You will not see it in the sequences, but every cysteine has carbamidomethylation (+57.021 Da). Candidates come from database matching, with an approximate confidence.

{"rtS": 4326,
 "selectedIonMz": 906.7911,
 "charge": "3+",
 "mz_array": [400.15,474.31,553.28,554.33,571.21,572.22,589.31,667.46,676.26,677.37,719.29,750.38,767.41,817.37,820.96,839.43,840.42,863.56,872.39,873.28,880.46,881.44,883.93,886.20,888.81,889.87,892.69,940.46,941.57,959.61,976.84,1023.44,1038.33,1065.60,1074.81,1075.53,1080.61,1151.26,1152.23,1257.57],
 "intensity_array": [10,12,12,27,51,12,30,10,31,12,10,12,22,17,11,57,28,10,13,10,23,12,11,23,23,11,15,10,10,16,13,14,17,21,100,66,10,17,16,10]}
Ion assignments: y20++ at 1074.81, y7 at 839.43, b6 at 571.21, y6 at 676.26, y5 at 589.31, y7 isotope at 840.42, b6-NH3 at 554.33, b9 at 880.46, b8 at 767.41, b21++ or y20-H2O++ at 1065.60, y9 at 1023.44, y18++ at 976.84, b6-H2O at 553.28, y4 at 474.31, b9 isotope at 881.44, b8-NH3 at 750.38, y10 or a11 at 1080.61, b19++ at 940.46, y16++ at 863.56
Peptide: ASNQGIPVILDEQSDAGLAYSDAVER
Confidence in the match: 0.90
Modified residues: none | Calculated monoisotopic mass: 2717.3144 Da | Precursor mass error: +13.6 ppm | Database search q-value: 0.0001 | Measured neutral mass: 2717.351 Da

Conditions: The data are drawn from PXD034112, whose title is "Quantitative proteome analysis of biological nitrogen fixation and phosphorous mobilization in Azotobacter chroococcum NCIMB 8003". Recorded for this sample: organism: Azotobacter chroococcum; strain: NCIMB 8003; material: cells. The protease here was trypsin. Recorded with CID fragmentation (instrument: Orbitrap Fusion). Fragment m/z values are accurate only to about 0.5.